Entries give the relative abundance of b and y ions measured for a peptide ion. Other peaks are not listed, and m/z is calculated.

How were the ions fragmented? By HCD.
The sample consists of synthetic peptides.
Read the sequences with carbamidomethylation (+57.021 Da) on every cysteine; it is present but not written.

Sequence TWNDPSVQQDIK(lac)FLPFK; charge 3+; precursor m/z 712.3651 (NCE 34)
147.113(17)[y1]  288.134(31)[b2]  294.181(17)[y2]  391.234(100)[y3]  402.177(5)[b3]  504.318(24)[y4]  517.204(27)[b4]  651.386(19)[y5]
701.289(11)[b6]  800.357(14)[b7]  851.503(33)[y6]  964.587(15)[y7]  1056.474(3)[b9]  1079.614(15)[y8]  1171.501(5)[b10]  1207.672(15)[y9]
1284.585(7)[b11]  1335.731(6)[y10]

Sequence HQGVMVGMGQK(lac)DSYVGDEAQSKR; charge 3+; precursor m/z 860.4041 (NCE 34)
175.119(22)[y1]  266.125(23)[b2]  295.174(1)[y5^2]  303.214(4)[y2]  323.146(5)[b3]  359.696(2)[y6^2]  390.246(12)[y3]  417.209(1)[y7^2]
422.215(19)[b4]  445.720(8)[y8^2]  495.254(6)[y9^2]  518.305(7)[y4]  553.255(19)[b5]  576.786(1)[y10^2]  589.342(18)[y5]  613.294(5)[b11^2]
620.302(3)[y11^2]  652.324(27)[b6]  677.815(1)[y12^2]  709.345(20)[b7]  714.324(1)[b13^2]  718.384(29)[y6]  777.873(2)[y13^2]  833.411(13)[y7]
840.385(18)[b8]  870.413(2)[y15^2]  890.433(100)[y8]  897.407(9)[b9]  935.934(1)[y16^2]  964.444(3)[y17^2]  989.501(57)[y9]  1013.979(2)[y18^2]
1025.466(22)[b10]  1079.499(2)[y19^2]  1152.564(17)[y10]  1157.544(2)[y21^2]  1221.573(1)[y22^2]  1225.582(5)[b11]  1239.596(29)[y11]  1340.609(3)[b12]
1354.623(31)[y12]  1427.641(7)[b13]  1554.739(9)[y13]  1590.704(2)[b14]  1739.819(2)[y15]  1927.881(2)[y17]

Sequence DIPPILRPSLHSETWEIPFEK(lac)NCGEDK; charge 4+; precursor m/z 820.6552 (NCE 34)
147.113(49)[y1]  229.118(57)[b2]  262.140(52)[y2]  326.171(19)[b3]  448.204(29)[y4]  728.401(18)[b13^2]  778.925(35)[b14^2]  871.965(24)[b15^2]
936.486(100)[b16^2]  993.028(17)[b17^2]  1239.721(18)[b11]

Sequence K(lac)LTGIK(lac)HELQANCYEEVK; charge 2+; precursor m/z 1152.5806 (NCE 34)
147.113(76)[y1]  246.181(85)[y2]  314.207(100)[b2]  375.224(35)[y3]  415.255(80)[b3]  472.277(96)[b4]  504.266(43)[y4]  585.361(36)[b5]
646.864(8)[b10^2]  667.330(30)[y5]  682.383(7)[b11^2]  691.816(9)[y11^2]  785.477(20)[b6]  922.536(51)[b7]  1051.578(73)[b8]  1164.662(44)[b9]
1292.721(36)[b10]  1363.758(23)[b11]  1477.801(21)[b12]

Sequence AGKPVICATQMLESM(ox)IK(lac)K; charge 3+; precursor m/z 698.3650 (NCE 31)
129.066(23)[b2]  147.113(96)[y1]  257.161(25)[b3]  283.687(4)[b6^2]  347.229(53)[y2]  347.694(11)[y5^2]  354.214(11)[b4]  412.215(5)[y6^2]
453.282(4)[b5]  460.313(23)[y3]  468.757(13)[y7^2]  534.277(5)[y8^2]  566.366(71)[b6]  598.307(48)[y9^2]  607.348(15)[y4]  684.349(9)[y11^2]
694.380(100)[y5]  743.873(4)[b14^2]  797.434(3)[b8]  823.423(93)[y6]  936.507(80)[y7]  1067.547(42)[y8]  1195.606(9)[y9]  1296.654(7)[y10]